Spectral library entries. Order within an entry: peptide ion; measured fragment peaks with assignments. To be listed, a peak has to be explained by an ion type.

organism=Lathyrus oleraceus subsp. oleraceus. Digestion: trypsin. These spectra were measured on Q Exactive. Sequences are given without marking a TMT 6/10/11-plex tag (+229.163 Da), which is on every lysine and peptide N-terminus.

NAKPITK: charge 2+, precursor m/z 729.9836
MZ 230.170 INT 1000 <cleaved tag>
MZ 316.218 INT 87 <a1+>
MZ 344.213 INT 178 <b1+>
MZ 376.276 INT 212 <y1+>
MZ 415.249 INT 190 <b2+>
MZ 477.323 INT 157 <y2+>
MZ 687.460 INT 898 <y4+>
MZ 772.508 INT 597 <b3+>
Reliability: very strong

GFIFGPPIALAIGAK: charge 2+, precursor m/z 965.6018
MZ 120.081 INT 197 <Imm-F>
MZ 230.170 INT 1000 <cleaved tag>
MZ 287.192 INT 174 <b1+>
MZ 308.196 INT 50 <PPI internal>
MZ 376.275 INT 266 <y1+>
MZ 379.235 INT 85 <PPIA internal>
MZ 406.266 INT 341 <a2+>
MZ 434.260 INT 649 <b2+>
MZ 447.314 INT 110 <y2+>
MZ 504.334 INT 277 <y3+>
MZ 519.351 INT 157 <a3+>
MZ 547.344 INT 259 <b3+>
MZ 617.417 INT 121 <y4+>
MZ 688.455 INT 177 <y5+>
MZ 694.413 INT 268 <b4+>
MZ 751.433 INT 211 <b5+>
Reliability: very strong

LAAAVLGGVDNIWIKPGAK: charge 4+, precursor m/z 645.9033
MZ 157.097 INT 29 <GV internal>
MZ 159.092 INT 161 <Imm-W>
MZ 171.113 INT 33 <AV internal>
MZ 200.139 INT 41 <NI-CO internal>
MZ 214.119 INT 37 <AAA internal>
MZ 215.102 INT 24 <VD internal>
MZ 226.118 INT 32 <PGA internal>
MZ 228.134 INT 58 <NI internal>
MZ 230.077 INT 101 <DN internal>
MZ 230.170 INT 715 <cleaved tag>
MZ 315.259 INT 77 <a1+>
MZ 329.145 INT 57 <VDN internal>
MZ 343.161 INT 44 <DNI internal>
MZ 343.254 INT 144 <b1+>
MZ 376.276 INT 174 <y1+>
MZ 414.292 INT 160 <b2+>
MZ 447.313 INT 58 <y2+>
MZ 457.334 INT 32 <a3+>
MZ 471.350 INT 58 <IK internal>
MZ 485.329 INT 413 <b3+>
MZ 504.335 INT 120 <y3+>
MZ 528.370 INT 61 <a4+>
MZ 556.366 INT 1000 <b4+>
MZ 601.387 INT 938 <y4+>
MZ 627.439 INT 91 <a5+>
MZ 655.434 INT 933 <b5+>
MZ 657.431 INT 97 <WIK internal>
MZ 768.518 INT 264 <b6+>
MZ 825.540 INT 183 <b7+>
MZ 882.561 INT 225 <b8+>
MZ 958.647 INT 453 <y5+>
MZ 1071.733 INT 240 <y6+>
MZ 1210.695 INT 31 <b11+>
MZ 1257.804 INT 424 <y7+>
MZ 1370.892 INT 50 <y8+>
MZ 1484.939 INT 46 <y9+>
MZ 1599.964 INT 46 <y10+>
Reliability: very strong

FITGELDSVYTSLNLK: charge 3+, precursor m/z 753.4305
MZ 120.081 INT 121 <Imm-F>
MZ 136.076 INT 395 <Imm-Y>
MZ 173.128 INT 44 <SL-CO internal>
MZ 187.071 INT 53 <GE internal>
MZ 200.139 INT 34 <LN-CO internal>
MZ 201.124 INT 55 <SL internal>
MZ 228.134 INT 52 <LN internal>
MZ 229.118 INT 85 <LD internal>
MZ 230.170 INT 521 <cleaved tag>
MZ 237.123 INT 42 <YT-CO internal>
MZ 247.108 INT 53 <YT-H2O internal>
MZ 265.117 INT 42 <YT internal>
MZ 349.243 INT 62 <a1+>
MZ 376.275 INT 542 <y1+>
MZ 377.238 INT 226 <b1+>
MZ 462.329 INT 51 <a2+>
MZ 489.359 INT 262 <y2+>
MZ 490.323 INT 232 <b2+>
MZ 586.376 INT 45 <y3-NH3+>
MZ 591.370 INT 241 <b3+>
MZ 603.402 INT 369 <y3+>
MZ 648.393 INT 201 <b4+>
MZ 716.485 INT 165 <y4+>
MZ 749.438 INT 133 <a5+>
MZ 777.434 INT 1000 <b5+>
MZ 803.519 INT 191 <y5+>
MZ 890.518 INT 191 <b6+>
MZ 904.565 INT 118 <y6+>
MZ 1005.546 INT 396 <b7+>
MZ 1064.582 INT 41 <a8+>
MZ 1067.632 INT 56 <y7+>
MZ 1074.568 INT 412 <b8-H2O+>
MZ 1092.577 INT 312 <b8+>
MZ 1163.654 INT 39 <a9+>
MZ 1173.636 INT 57 <b9-H2O+>
MZ 1191.641 INT 90 <b9+>
Reliability: very strong